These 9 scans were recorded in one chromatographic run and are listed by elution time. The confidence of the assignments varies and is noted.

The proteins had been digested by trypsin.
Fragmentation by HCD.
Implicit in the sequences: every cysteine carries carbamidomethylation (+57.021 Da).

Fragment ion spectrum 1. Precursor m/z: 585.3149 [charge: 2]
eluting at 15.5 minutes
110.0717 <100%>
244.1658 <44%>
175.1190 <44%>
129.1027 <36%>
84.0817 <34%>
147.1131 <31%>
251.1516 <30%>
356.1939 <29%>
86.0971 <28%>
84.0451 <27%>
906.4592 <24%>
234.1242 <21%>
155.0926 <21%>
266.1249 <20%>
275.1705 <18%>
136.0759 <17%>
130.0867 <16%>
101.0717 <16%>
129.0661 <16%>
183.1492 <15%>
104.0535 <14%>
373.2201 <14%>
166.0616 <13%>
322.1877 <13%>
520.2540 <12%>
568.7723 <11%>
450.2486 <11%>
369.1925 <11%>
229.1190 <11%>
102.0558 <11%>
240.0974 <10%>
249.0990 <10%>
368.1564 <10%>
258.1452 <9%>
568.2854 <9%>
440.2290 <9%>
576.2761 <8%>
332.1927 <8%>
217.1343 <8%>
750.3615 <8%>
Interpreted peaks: no ion series assigned
Peptide call: no confident match

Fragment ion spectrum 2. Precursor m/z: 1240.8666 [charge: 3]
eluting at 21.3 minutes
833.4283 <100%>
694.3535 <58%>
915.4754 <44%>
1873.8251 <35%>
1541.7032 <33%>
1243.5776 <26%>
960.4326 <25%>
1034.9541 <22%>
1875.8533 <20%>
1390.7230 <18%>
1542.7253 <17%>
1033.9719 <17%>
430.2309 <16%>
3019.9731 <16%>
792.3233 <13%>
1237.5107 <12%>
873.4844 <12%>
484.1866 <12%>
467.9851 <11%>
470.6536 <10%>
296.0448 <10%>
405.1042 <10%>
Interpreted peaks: no ion series assigned
Peptide call: unidentified

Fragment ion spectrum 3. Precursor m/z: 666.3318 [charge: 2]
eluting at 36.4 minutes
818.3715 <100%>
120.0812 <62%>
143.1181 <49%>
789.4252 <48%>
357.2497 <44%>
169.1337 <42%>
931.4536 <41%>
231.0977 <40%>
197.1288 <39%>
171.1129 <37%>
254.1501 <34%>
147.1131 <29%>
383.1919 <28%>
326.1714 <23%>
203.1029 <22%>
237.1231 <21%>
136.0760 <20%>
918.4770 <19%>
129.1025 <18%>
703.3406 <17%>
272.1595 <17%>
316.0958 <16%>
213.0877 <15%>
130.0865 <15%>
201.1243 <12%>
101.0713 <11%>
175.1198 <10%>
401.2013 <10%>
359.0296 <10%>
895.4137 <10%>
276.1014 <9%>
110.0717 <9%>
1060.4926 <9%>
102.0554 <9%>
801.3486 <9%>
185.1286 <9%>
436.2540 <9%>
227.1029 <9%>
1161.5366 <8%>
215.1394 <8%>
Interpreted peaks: no ion series assigned
Peptide call: none found

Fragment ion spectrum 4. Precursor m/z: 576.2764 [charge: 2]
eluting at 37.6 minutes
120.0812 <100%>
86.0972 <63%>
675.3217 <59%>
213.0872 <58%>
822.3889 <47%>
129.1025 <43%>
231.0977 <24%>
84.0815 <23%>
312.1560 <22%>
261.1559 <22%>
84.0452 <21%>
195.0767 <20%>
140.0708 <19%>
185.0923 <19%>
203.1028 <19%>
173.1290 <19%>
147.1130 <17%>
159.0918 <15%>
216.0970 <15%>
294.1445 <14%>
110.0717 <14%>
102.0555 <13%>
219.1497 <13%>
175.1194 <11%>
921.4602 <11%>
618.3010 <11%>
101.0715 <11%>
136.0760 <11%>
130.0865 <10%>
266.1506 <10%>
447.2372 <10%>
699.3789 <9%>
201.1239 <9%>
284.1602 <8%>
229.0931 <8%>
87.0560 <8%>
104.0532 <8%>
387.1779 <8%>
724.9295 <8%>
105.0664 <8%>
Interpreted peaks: no ion series assigned
Peptide call: no reliable match

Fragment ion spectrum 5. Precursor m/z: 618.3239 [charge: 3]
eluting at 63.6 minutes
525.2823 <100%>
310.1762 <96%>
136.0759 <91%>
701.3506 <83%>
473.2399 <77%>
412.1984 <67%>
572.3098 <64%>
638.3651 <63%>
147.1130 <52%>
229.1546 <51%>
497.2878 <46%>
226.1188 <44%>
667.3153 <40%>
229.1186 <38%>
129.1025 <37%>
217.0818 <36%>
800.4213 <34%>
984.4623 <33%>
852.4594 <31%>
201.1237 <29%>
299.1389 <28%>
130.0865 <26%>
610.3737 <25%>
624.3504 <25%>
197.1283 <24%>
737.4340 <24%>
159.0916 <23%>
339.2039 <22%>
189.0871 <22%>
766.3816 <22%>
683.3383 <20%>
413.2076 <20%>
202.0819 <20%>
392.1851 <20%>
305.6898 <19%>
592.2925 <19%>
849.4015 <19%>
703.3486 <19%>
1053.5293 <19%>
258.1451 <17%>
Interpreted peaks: no ion series assigned
Peptide call: unknown

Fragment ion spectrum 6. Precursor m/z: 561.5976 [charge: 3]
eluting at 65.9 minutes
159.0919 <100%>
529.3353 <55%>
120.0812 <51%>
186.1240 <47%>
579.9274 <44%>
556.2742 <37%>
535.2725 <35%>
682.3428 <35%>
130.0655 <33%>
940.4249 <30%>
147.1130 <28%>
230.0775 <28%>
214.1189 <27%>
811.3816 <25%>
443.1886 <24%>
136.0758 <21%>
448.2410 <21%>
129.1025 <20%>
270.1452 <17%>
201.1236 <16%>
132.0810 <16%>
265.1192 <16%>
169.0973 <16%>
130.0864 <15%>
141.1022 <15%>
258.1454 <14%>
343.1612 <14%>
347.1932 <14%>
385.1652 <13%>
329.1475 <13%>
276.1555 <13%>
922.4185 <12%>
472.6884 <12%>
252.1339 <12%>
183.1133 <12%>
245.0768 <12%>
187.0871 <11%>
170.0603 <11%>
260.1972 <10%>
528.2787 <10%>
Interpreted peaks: no ion series assigned
Peptide call: unknown

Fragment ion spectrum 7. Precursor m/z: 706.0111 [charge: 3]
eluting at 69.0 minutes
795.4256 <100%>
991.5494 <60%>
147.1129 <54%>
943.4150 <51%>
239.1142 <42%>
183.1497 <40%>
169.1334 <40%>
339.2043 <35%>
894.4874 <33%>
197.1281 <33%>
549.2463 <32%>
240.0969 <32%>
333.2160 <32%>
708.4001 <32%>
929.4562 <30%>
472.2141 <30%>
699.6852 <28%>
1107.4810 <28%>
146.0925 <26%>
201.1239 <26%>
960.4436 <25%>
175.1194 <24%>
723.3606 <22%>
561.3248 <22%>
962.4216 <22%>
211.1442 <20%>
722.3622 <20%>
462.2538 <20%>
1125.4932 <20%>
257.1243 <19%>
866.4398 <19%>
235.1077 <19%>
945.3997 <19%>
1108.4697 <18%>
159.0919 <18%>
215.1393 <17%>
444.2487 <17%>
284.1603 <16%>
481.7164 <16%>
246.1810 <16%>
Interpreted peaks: no ion series assigned
Peptide call: unassigned

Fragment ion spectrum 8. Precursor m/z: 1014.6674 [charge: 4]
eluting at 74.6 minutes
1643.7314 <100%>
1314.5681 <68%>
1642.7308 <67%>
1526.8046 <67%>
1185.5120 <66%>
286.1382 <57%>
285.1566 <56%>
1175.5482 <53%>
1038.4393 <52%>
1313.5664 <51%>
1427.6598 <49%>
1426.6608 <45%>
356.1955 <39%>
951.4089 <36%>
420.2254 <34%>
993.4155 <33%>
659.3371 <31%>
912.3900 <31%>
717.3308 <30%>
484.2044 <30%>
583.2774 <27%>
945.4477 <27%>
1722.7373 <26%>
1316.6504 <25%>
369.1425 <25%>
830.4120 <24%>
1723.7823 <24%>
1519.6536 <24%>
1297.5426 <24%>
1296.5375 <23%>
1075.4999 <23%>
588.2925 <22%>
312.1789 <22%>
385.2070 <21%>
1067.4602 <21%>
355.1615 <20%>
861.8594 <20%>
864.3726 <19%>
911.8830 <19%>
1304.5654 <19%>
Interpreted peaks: no ion series assigned
Peptide call: no peptide assigned

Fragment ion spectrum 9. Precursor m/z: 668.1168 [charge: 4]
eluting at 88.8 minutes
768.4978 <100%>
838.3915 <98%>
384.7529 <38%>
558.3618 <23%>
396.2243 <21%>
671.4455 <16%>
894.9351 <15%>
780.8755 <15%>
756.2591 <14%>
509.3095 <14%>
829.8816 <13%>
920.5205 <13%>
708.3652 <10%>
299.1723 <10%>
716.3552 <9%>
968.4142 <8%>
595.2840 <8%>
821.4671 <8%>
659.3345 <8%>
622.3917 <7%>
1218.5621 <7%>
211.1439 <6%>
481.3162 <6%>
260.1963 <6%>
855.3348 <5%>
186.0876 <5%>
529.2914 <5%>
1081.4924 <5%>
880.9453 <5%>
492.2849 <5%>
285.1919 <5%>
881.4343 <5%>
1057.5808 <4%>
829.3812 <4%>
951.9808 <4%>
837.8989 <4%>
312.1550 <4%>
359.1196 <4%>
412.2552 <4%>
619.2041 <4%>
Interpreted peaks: 260.1963 is y2, 558.3618 is y5, 671.4455 is y6, 768.4978 is y7, 384.7529 is y7(2+), 837.8989 is b14(2+), 312.1550 is b3-NH3, 829.3812 is b14-NH3(2+), 299.1723 is int(LGQ), 359.1196 is int(NED), 396.2243 is int(PLGQ), 412.2552 is int(LGQI), 509.3095 is int(PLGQI), 622.3917 is int(PLGQIL), 829.8816 is b14-NH3(2+) 13C
Peptide call: NTIQHILVHMENEDILPLGQILK selected as M+1
Match probability: 35%